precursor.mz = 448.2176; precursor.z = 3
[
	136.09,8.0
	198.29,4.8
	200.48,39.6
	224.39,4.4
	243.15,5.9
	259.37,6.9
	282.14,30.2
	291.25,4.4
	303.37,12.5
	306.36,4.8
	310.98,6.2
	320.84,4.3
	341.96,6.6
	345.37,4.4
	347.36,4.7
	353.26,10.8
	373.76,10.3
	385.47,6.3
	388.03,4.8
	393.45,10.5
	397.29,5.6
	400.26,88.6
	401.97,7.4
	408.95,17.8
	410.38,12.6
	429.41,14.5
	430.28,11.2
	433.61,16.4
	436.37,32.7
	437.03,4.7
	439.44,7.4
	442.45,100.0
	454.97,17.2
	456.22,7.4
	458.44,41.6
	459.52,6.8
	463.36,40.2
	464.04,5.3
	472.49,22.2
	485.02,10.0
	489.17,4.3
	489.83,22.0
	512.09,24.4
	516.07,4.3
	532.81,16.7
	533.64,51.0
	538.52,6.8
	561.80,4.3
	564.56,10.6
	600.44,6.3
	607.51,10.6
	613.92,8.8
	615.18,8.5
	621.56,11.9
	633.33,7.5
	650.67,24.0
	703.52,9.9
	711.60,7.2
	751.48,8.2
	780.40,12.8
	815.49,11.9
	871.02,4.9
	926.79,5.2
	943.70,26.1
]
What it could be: {"TNKYSEGYPGAR": "99%"}
Modified residues: none
Elemental formula: C58H87N17O20
Mass error: -0.3 ppm
Bond coverage: 6 of 11
Observed mass: 1341.631 Da
Cleavage: one end was not made by the enzyme
Identified fragments:
[
	136.09,8.0 [immonium Y]
	198.29,4.8 [none]
	200.48,39.6 [none]
	224.39,4.4 [none]
	243.15,5.9 [none]
	259.37,6.9 [none]
	282.14,30.2 [y5++]
	291.25,4.4 [none]
	303.37,12.5 [y3]
	306.36,4.8 [none]
	310.98,6.2 [y6++]
	320.84,4.3 [none]
	341.96,6.6 [none]
	345.37,4.4 [none]
	347.36,4.7 [none]
	353.26,10.8 [b6-H2O++]
	373.76,10.3 [none]
	385.47,6.3 [none]
	388.03,4.8 [none]
	393.45,10.5 [none]
	397.29,5.6 [none]
	400.26,88.6 [y4]
	401.97,7.4 [none]
	408.95,17.8 [none]
	410.38,12.6 [none]
	429.41,14.5 [none]
	430.28,11.2 [none]
	433.61,16.4 [none]
	436.37,32.7 [none]
	437.03,4.7 [none]
	439.44,7.4 [none]
	442.45,100.0 [precursor-H2O+++]
	454.97,17.2 [none]
	456.22,7.4 [none]
	458.44,41.6 [none]
	459.52,6.8 [none]
	463.36,40.2 [b8-H2O++]
	464.04,5.3 [none]
	472.49,22.2 [b8++]
	485.02,10.0 [none]
	489.17,4.3 [none]
	489.83,22.0 [none]
	512.09,24.4 [b9-H2O++]
	516.07,4.3 [none]
	532.81,16.7 [none]
	533.64,51.0 [none]
	538.52,6.8 [none]
	561.80,4.3 [none]
	564.56,10.6 [y10++]
	600.44,6.3 [none]
	607.51,10.6 [none]
	613.92,8.8 [none]
	615.18,8.5 [none]
	621.56,11.9 [y11++]
	633.33,7.5 [none]
	650.67,24.0 [none]
	703.52,9.9 [none]
	711.60,7.2 [none]
	751.48,8.2 [none]
	780.40,12.8 [b7]
	815.49,11.9 [none]
	871.02,4.9 [none]
	926.79,5.2 [none]
	943.70,26.1 [b8]
]

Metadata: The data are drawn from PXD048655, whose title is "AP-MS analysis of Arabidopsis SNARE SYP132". The sample under study is from Arabidopsis thaliana. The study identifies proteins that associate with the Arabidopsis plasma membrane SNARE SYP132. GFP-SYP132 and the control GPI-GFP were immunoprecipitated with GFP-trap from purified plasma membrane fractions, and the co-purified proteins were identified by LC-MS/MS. Experimental condition: material: plasma membrane fraction, GFP-trap co-immunoprecipitate. Proteins were subjected to digestion with trypsin. The instrument was LTQ Orbitrap Elite, and the fragmentation method was CID. Low-resolution MS/MS; allow 0.5 m/z on fragment masses.